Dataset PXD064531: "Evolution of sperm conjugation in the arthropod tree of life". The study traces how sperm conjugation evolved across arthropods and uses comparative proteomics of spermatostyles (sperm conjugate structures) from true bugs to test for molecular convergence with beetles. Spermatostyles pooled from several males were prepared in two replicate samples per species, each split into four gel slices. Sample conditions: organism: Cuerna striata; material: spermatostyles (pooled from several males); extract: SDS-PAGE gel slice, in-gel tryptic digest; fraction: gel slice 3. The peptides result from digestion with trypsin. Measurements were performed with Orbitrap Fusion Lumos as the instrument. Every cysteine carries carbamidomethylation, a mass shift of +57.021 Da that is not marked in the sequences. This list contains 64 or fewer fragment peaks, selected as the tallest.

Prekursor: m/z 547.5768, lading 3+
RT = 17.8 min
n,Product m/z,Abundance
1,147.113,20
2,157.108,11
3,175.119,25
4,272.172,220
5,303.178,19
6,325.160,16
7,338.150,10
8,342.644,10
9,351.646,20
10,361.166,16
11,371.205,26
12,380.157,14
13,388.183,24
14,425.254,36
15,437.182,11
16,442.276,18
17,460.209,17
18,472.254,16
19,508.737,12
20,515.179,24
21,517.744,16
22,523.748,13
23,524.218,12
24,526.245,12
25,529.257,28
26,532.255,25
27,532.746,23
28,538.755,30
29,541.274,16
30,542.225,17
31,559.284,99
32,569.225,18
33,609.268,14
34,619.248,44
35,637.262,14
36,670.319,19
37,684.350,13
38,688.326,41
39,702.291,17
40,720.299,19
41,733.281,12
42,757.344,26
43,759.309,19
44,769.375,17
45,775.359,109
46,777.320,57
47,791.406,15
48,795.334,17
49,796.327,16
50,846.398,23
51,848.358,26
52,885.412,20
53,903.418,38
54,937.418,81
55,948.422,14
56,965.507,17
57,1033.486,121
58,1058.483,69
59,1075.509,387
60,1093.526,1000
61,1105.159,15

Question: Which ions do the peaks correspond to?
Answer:
147.113: y1 +K
371.205: y3 +HS
472.254: y4 +T
559.284: y5 +S
688.326: y6 +E
775.359: y7 +S
388.183: y7 2+
846.398: y8 +A
903.418: y9 +G
1075.509: y11 +AT
637.262: b6
795.334: b8 +TG
541.274: y5-H2O
670.319: y6-H2O
757.344: y7-H2O
885.412: y9-H2O
1058.483: y11-NH3
529.257: y11-H2O 2+
619.248: b6-H2O
720.299: b7-H2O
777.320: b8-H2O
848.358: b9-H2O
609.268: a6
437.182: internal PHSD

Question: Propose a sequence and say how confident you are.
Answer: EPHSDATGASESTHSK
Certainty: 0.99